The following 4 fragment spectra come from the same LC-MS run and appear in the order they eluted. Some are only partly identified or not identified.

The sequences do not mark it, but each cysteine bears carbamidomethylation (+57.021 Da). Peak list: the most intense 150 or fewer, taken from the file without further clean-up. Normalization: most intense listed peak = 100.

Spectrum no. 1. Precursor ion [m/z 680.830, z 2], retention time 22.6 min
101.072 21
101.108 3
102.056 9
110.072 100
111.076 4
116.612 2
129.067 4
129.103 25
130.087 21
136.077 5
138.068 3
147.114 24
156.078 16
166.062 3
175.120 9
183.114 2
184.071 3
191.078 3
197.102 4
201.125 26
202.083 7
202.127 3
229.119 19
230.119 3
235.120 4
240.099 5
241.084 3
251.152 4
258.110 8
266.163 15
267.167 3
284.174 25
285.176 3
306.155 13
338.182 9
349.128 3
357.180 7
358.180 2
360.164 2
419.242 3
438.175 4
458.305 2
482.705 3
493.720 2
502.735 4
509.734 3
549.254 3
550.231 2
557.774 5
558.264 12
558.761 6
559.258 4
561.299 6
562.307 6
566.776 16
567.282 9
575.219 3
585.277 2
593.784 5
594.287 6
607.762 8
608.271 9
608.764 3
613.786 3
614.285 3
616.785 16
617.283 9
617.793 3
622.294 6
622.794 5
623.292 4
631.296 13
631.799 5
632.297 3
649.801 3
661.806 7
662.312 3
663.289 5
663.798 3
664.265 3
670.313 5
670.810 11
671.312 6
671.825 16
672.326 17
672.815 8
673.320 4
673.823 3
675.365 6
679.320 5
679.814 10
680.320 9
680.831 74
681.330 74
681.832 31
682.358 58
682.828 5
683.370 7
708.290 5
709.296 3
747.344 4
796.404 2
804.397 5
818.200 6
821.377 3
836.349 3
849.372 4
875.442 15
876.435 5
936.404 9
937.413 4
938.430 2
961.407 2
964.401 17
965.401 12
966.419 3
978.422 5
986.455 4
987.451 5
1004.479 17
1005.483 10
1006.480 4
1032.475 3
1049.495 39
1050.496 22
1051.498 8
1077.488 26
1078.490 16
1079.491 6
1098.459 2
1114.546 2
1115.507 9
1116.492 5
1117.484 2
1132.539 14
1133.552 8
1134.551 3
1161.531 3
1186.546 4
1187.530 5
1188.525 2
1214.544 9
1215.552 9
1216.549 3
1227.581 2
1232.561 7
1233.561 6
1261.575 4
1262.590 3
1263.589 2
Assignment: VEQEAEQQIHK + a sodium ion in place of a proton (+21.982 Da) (site open) [very likely, 90%]
Precursor neutral mass: 1359.645 Da
Peaks accounted for:
101.07 → immonium Q
101.11 → immonium K
102.06 → immonium E
110.07 → immonium H
111.08 → immonium H isotope
129.10 → y1-H2O
130.09 → y1-NH3
147.11 → y1
201.13 → a2
202.13 → a2 isotope
229.12 → b2
240.10 → EQ-H2O internal
251.15 → IH internal
258.11 → EQ internal
266.16 → y2-H2O
267.17 → y2-H2O isotope
284.17 → y2
285.18 → y2 isotope
357.18 → b3
502.74 → y8²⁺
557.77 → y9-H2O²⁺
558.26 → y9-NH3²⁺
566.78 → y9²⁺
567.28 → y9²⁺ isotope
622.29 → y10-H2O²⁺
622.79 → y10-H2O²⁺ isotope
623.29 → y10-H2O²⁺ 2nd isotope
631.30 → y10²⁺
631.80 → y10²⁺ isotope
632.30 → y10²⁺ 2nd isotope
671.83 → prec-H2O²⁺
672.33 → prec-NH3²⁺
680.83 → prec²⁺
681.33 → prec²⁺ isotope
681.83 → prec²⁺ 2nd isotope
708.29 → b6
709.30 → b6 isotope
804.40 → y6
836.35 → b7
875.44 → y7
936.40 → a8
937.41 → a8 isotope
964.40 → b8
965.40 → b8 isotope
986.46 → y8-H2O
987.45 → y8-NH3
1004.48 → y8
1005.48 → y8 isotope
1006.48 → y8 2nd isotope
1049.50 → a9
1050.50 → a9 isotope
1051.50 → a9 2nd isotope
1077.49 → b9
1078.49 → b9 isotope
1079.49 → b9 2nd isotope
1114.55 → y9-H2O
1115.51 → y9-NH3
1132.54 → y9
1133.55 → y9 isotope
1134.55 → y9 2nd isotope
1186.55 → a10
1214.54 → b10
1215.55 → b10 isotope
1216.55 → b10 2nd isotope
1261.58 → y10

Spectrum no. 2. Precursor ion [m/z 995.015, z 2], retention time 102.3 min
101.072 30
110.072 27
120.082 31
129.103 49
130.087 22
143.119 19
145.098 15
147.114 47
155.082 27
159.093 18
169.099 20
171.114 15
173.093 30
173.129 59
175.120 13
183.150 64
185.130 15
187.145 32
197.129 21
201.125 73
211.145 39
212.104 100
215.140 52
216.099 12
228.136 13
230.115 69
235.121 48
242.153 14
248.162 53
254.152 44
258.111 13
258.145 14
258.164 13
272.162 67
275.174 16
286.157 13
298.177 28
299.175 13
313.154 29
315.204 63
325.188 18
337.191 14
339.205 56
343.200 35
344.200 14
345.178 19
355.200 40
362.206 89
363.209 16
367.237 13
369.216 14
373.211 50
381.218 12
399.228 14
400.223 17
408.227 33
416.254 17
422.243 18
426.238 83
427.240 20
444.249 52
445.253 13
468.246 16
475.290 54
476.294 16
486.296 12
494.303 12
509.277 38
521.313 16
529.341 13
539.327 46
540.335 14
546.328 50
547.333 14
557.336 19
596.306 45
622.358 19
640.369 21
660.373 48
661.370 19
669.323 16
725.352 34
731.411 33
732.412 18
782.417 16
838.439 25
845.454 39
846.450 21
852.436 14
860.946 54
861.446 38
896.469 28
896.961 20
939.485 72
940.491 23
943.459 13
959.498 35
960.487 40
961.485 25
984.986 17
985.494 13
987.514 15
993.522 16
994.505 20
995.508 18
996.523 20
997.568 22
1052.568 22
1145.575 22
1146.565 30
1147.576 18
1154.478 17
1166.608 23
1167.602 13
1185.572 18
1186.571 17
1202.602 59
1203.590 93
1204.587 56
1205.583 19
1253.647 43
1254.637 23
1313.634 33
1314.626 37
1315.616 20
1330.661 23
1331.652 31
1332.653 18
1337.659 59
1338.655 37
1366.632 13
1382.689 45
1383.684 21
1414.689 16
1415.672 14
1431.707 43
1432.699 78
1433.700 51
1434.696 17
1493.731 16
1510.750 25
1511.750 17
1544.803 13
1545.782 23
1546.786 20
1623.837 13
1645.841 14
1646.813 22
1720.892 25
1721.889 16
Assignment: ATGLTLTQGWN(+0.98)NANALNTK [likely, 80%] / ATGLTLTQGWNNANALNTK via the M+1 peak [long shot, 10%]
The extra dalton could be deamidation or an isotope peak.
Precursor neutral mass: 1988.015 Da
Peaks accounted for, assuming the first:
101.07 → immonium Q
129.10 → y1-H2O
130.09 → y1-NH3
143.12 → GL-CO internal
145.10 → a2
147.11 → y1
155.08 → b2-H2O
159.09 → immonium W
171.11 → GL internal
173.09 → b2
185.13 → AL internal
187.15 → LT-CO internal
197.13 → LT-H2O internal
212.10 → b3-H2O
215.14 → LT internal
216.10 → NT internal
228.14 → LN internal
230.12 → b3
248.16 → y2
254.15 → TGL-H2O internal
272.16 → TGL internal
299.18 → NAL internal
315.20 → a4
325.19 → b4-H2O
343.20 → b4
345.18 → y3-NH3
362.21 → y3
363.21 → y3 isotope
373.21 → TGLT internal
400.22 → LTQG internal
416.25 → a5
426.24 → b5-H2O
427.24 → b5-H2O isotope
444.25 → b5
445.25 → b5 isotope
475.29 → y4
476.29 → y4 isotope
529.34 → a6
539.33 → b6-H2O
540.34 → b6-H2O isotope
546.33 → y5
547.33 → y5 isotope
557.34 → b6
640.37 → b7-H2O
660.37 → y6
731.41 → y7
732.41 → y7 isotope
845.45 → y8
846.45 → y8 isotope
943.46 → y9-NH3
959.50 → y18²⁺
960.49 → y9
961.49 → y9 isotope
1146.57 → y10
1147.58 → y10 isotope
1185.57 → y11-H2O
1186.57 → y11-H2O isotope
1203.59 → y11
1204.59 → y11 isotope
1205.58 → y11 2nd isotope
1313.63 → y12-H2O
1314.63 → y12-NH3
1331.65 → y12
1332.65 → y12 isotope
1414.69 → y13-H2O
1415.67 → y13-NH3
1432.70 → y13
1433.70 → y13 isotope
1434.70 → y13 2nd isotope
1545.78 → y14
1546.79 → y14 isotope
1646.81 → y15

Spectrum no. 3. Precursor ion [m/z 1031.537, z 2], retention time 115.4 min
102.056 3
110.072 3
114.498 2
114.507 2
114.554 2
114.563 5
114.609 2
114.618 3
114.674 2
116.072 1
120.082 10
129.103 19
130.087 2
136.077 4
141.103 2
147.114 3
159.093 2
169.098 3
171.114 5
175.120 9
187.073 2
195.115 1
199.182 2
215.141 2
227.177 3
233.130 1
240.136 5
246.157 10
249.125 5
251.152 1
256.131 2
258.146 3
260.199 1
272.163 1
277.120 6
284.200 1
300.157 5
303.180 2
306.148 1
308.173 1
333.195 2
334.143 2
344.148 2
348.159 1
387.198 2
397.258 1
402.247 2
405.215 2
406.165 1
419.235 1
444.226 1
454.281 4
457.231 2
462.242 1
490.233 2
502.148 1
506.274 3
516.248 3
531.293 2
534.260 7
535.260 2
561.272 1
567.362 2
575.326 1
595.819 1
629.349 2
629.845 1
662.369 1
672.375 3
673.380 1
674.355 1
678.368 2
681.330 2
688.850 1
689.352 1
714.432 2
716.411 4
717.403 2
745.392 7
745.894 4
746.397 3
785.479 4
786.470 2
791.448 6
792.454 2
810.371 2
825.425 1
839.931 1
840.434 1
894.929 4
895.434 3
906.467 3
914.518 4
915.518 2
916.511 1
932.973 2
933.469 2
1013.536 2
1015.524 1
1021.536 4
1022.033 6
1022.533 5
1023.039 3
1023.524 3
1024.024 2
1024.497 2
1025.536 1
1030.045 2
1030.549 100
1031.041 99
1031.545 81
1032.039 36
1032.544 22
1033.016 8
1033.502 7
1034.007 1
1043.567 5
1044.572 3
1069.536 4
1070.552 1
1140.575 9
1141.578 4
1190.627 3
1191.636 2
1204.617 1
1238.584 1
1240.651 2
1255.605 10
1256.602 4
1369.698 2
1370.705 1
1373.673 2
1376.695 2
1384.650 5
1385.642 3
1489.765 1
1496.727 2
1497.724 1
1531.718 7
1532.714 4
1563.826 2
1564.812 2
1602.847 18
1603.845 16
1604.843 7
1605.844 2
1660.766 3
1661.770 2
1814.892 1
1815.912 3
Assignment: APYSAALEAMLNRPSLEAR via the M+2 peak [very likely, 90%]
PTMs: none
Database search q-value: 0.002
Precursor neutral mass: 2061.059 Da (M+2 peak)
Peaks accounted for:
102.06 → immonium E
136.08 → immonium Y
141.10 → a2
169.10 → b2
175.12 → y1
246.16 → y2
490.23 → b5
561.27 → b6
575.33 → y5
629.35 → y11²⁺
672.38 → y6
673.38 → y6 isotope
674.36 → b7
1021.54 → prec-H2O²⁺
1022.03 → prec-NH3²⁺
1022.53 → prec-NH3²⁺ isotope
1023.04 → prec-NH3²⁺ 2nd isotope
1240.65 → y11-NH3
1369.70 → y12-NH3
1370.71 → y12-NH3 isotope

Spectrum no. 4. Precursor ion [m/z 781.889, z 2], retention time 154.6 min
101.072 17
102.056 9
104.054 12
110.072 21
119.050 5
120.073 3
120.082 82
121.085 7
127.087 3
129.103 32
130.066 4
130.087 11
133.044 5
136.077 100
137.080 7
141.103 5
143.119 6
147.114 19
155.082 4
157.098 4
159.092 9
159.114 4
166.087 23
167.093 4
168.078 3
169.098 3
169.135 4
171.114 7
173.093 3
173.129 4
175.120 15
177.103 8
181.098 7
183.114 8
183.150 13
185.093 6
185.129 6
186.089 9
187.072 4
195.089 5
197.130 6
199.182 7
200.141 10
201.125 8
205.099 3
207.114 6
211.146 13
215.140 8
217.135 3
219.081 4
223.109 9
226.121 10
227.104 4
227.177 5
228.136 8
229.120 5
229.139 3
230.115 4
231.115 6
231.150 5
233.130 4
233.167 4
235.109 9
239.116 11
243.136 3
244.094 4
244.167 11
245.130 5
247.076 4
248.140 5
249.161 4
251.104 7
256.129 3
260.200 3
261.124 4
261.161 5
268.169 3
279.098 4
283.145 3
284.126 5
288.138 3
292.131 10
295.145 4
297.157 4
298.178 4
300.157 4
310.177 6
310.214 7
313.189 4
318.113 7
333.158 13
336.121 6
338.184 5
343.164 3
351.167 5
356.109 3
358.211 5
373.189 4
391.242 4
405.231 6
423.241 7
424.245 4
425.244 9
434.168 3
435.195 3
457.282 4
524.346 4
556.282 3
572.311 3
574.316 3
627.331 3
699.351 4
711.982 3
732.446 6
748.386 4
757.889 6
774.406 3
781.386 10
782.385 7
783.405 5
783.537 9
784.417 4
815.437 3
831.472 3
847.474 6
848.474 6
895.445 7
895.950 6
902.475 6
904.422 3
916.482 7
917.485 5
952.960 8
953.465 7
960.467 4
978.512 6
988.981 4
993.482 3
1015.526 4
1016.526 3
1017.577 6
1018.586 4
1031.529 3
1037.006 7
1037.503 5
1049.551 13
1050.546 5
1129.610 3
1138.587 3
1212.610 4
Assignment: KFFPLVDMAYQGF [very likely, 90%]
PTMs: none
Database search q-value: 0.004
Precursor neutral mass: 1561.763 Da
Peaks accounted for:
101.07 → immonium Q
104.05 → immonium M
120.08 → immonium F
121.09 → immonium F isotope
136.08 → immonium Y
137.08 → immonium Y isotope
166.09 → y1
167.09 → y1 isotope
205.10 → y2-H2O
223.11 → y2
310.21 → PLV internal
318.11 → DMA internal
333.16 → y3-H2O
351.17 → y3
358.21 → b6-NH3²⁺
405.23 → b3-H2O
423.24 → b3
424.25 → b3 isotope
425.24 → PLVD internal
457.28 → FPLV internal
556.28 → PLVDM internal
699.35 → b12²⁺
732.45 → b6
847.47 → b7
848.47 → b7 isotope
978.51 → b8
1049.55 → b9
1050.55 → b9 isotope
1212.61 → b10

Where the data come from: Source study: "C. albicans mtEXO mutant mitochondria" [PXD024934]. Species of origin: Candida albicans. The sample: material: isolated mitochondria; extract: FASP trypsin digest. Proteins were subjected to digestion with trypsin. Tandem mass spectra were obtained on LTQ Orbitrap Elite by means of HCD fragmentation.